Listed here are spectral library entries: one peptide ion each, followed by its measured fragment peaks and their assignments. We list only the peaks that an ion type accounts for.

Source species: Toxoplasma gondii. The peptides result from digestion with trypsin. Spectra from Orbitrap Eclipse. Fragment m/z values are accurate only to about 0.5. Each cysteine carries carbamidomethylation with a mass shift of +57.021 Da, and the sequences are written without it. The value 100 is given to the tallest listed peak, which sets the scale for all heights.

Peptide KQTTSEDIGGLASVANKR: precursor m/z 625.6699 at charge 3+
129.1|63 b2²⁺
175.2|48 y1
337.9|25 y6²⁺
373.3|28 y7²⁺
458.4|20 y9²⁺
488.4|44 y4
509.5|21 b10²⁺
587.5|35 y5
620.1|33 p-H2O³⁺
674.5|100 y6
745.5|100 y7
746.5|33 y7 M+1
790.4|58 b7
791.6|38 b7 M+1
810.3|55 y16²⁺
915.6|28 y9
972.7|49 y10
973.8|28 y10 M+1
1017.6|58 b10
Estimated probability: 99%

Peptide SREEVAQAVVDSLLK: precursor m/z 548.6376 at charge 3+
260.1|19 y2
336.8|28 b6²⁺
345.3|15 a3
401.1|24 b7²⁺
436.2|22 b8²⁺
460.2|26 y4
502.3|40 b4
573.3|16 a5
575.4|38 y5
576.4|13 y5 M+1
601.4|72 b5
602.3|17 b5 M+1
644.4|15 a6
672.4|79 b6
673.4|19 b6 M+1
674.5|100 y6
675.4|31 y6 M+1
773.5|57 y7
774.6|19 y7 M+1
800.5|44 b7
844.6|65 y8
845.6|20 y8 M+1
871.5|60 b8
872.5|21 b8 M+1
Estimated probability: 99%

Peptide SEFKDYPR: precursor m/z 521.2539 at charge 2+
120.0|50 imm F
175.2|21 y1
189.1|50 a2
217.1|56 b2
255.2|7 y2-NH3
272.2|21 y2
339.8|25 y5²⁺
413.4|93 y6²⁺
435.3|67 y3
436.3|17 y3 M+1
468.8|29 y7-H2O²⁺
478.1|11 y7²⁺
512.1|28 p-H2O²⁺
533.3|5 y4-NH3
550.3|100 y4
551.4|30 y4 M+1
589.3|5 b5-H2O
607.3|11 b5
608.4|4 b5 M+1
678.5|59 y5
679.5|24 y5 M+1
770.5|5 b6
808.5|4 y6-NH3
825.5|68 y6
826.5|28 y6 M+1
Estimated probability: 99%

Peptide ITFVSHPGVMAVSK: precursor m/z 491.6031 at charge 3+
110.0|22 imm H
120.0|54 imm F
129.1|17 y1-H2O
147.1|31 y1
187.1|78 a2
197.1|16 b2-H2O
215.2|24 b2
234.1|45 y2
333.2|21 y3
443.3|21 b4-H2O
463.5|30 y9²⁺
506.8|18 y10²⁺
556.4|28 y11²⁺
630.1|56 y12²⁺
680.6|52 y13²⁺
691.4|17 y7
788.6|100 y8
789.6|52 y8 M+1
1012.7|25 y10
Estimated probability: 99%

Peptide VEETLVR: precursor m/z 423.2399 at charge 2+
86.1|27 imm L/I
157.1|7 y1-H2O
175.1|33 y1
201.2|64 a2
229.2|24 b2
257.2|10 y2-NH3
274.2|11 y2
358.2|2 b3
370.3|3 y3-NH3
387.3|13 y3
388.3|2 y3 M+1
488.4|38 y4
489.4|12 y4 M+1
599.4|15 y5-H2O
617.4|100 y5
618.4|33 y5 M+1
746.5|65 y6
747.5|30 y6 M+1
Estimated probability: 99%

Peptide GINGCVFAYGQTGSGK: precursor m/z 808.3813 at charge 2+
129.1|44 y1-H2O
143.1|37 a2
171.1|20 b2
187.1|25 y2-NH3
285.2|20 b3
449.2|47 y5
577.3|19 y6
601.4|55 b6
602.3|29 b6 M+1
634.4|82 y7
635.5|33 y7 M+1
797.5|69 y8
798.6|29 y8 M+1
799.7|79 p-H2O²⁺
802.5|67 b8-NH3
868.5|77 y9
869.4|38 y9 M+1
1015.7|100 y10
1016.6|52 y10 M+1
1114.7|56 y11
1115.7|32 y11 M+1
Estimated probability: 99%